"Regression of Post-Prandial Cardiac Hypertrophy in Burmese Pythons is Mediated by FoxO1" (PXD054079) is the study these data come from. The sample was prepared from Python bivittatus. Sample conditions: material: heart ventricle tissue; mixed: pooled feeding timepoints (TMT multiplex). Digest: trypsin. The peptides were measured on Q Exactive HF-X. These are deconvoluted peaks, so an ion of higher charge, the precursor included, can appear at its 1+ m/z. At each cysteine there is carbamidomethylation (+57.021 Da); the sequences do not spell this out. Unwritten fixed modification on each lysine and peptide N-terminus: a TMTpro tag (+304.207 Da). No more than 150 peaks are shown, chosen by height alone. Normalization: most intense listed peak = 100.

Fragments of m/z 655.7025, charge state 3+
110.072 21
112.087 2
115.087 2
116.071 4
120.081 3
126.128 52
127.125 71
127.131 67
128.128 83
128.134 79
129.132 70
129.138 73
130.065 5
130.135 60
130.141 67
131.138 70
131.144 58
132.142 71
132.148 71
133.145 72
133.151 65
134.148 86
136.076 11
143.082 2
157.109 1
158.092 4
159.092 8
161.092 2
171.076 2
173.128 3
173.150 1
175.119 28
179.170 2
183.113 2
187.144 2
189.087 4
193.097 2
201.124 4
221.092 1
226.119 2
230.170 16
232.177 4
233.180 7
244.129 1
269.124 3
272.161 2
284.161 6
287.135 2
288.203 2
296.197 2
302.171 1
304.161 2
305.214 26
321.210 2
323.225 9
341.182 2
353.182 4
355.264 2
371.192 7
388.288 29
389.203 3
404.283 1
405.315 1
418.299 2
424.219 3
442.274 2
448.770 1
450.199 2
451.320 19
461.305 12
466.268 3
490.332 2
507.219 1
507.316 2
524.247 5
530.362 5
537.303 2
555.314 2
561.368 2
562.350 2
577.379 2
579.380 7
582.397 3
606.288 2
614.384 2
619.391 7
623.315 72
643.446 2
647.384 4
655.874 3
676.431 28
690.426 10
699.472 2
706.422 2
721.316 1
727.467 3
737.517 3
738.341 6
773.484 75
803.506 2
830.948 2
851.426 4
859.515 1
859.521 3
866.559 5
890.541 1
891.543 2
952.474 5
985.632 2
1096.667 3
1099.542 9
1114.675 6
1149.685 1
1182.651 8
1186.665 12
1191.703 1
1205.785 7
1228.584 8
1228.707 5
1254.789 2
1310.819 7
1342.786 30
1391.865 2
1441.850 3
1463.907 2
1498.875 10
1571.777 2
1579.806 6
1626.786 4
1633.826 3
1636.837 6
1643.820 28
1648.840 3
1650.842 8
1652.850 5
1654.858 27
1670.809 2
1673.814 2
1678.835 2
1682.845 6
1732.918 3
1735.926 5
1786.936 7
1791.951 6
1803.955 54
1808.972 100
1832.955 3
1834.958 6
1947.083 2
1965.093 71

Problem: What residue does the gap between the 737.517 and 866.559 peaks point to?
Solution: The gap comes to 129.042. The residue that fits is glutamate (E), residue mass 129.043.

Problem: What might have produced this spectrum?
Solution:
  KEFTIDVGYER (very high, 99%)

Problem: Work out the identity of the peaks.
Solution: 175.119 y1; 304.161 y2; 524.247 y4; 623.315 y5; 738.341 y6; 851.426 y7; 952.474 y8; 1099.542 y9; 1228.584 y10; 737.517 b1; 866.559 b2; 507.316 b3^2; 1114.675 b4; 614.384 b5^2; 1342.786 b6; 1441.850 b7; 1498.875 b8; 157.109 y1-H2O; 158.092 y1-NH3; 287.135 y2-NH3; 450.199 y3-NH3; 507.219 y4-NH3; 606.288 y5-NH3; 721.316 y6-NH3; 1096.667 b4-H2O; 985.632 a3; 1965.093 precursor; 112.087 immonium R-NH3; 120.081 immonium F; 136.076 immonium Y; 305.214 cleaved tag; 126.128 tag reporter; 127.125 tag reporter; 127.131 tag reporter; 128.128 tag reporter; 128.134 tag reporter; 129.132 tag reporter; 129.138 tag reporter; 130.135 tag reporter; 130.141 tag reporter; 131.138 tag reporter; 131.144 tag reporter; 132.142 tag reporter; 132.148 tag reporter; 133.145 tag reporter; 133.151 tag reporter; 134.148 tag reporter

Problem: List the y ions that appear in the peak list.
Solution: y1, y2, y4, y5, y6, y7, y8, y9 and y10.